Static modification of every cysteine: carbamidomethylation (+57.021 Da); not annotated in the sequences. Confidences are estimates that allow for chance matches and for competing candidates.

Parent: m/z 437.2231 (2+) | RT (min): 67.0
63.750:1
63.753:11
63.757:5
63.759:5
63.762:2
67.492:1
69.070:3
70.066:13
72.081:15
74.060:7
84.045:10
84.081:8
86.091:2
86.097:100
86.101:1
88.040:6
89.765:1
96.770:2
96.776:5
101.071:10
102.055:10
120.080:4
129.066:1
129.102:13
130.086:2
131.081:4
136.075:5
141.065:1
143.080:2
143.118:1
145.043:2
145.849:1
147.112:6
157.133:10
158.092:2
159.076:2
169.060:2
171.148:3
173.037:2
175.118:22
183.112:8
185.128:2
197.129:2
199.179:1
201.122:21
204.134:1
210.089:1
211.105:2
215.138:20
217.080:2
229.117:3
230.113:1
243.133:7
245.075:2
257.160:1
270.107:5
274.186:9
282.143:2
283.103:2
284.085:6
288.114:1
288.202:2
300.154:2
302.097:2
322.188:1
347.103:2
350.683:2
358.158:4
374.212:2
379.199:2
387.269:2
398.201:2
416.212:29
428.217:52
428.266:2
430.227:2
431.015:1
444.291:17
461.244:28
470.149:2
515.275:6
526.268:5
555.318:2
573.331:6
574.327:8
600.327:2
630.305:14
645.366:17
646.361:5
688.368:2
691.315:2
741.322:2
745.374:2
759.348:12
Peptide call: QGDEGLVR
Probability correct: 99%
Lower-ranked matches: nothing close
Chemical formula: C35H60N12O14; Precursor mass error: -4.1 ppm; Cleavages seen: 7 of 7
Marked peaks:
175.12: y1+
274.19: y2+
387.27: y3+
444.29: y4+
573.33: y5+
688.37: y6+
745.37: y7+
257.16: y2-NH3+
555.32: y5-H2O+
169.06: b2-NH3+
283.10: b3-H2O+
284.09: b3-NH3+
470.15: b5-NH3+
101.07: a1+
158.09: a2+
428.22: p-H2O++
282.14: internal-EGL-H2O
300.15: internal-EGL
302.10: internal-GDE
72.08: immonium V
84.05: immonium E-H2O
86.10: immonium L/I
88.04: immonium D
102.06: immonium E
Likely co-fragmented peptide: IEDVPGDK/2 at m/z 436.72, with y1+ 147.11, b2+ 243.13, b3+ 358.16, y4+ 416.21, y6+ 630.31, y7+ 759.35

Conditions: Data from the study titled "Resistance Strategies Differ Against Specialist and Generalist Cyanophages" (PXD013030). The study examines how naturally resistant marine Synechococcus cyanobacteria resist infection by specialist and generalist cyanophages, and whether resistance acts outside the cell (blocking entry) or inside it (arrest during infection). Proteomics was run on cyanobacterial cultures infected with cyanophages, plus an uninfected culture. Conditions of this sample: organism: Synechococcus; treatment: cyanophage infection. The peptides result from digestion with trypsin. The fragmentation method was HCD, and the measurements were made on Q Exactive.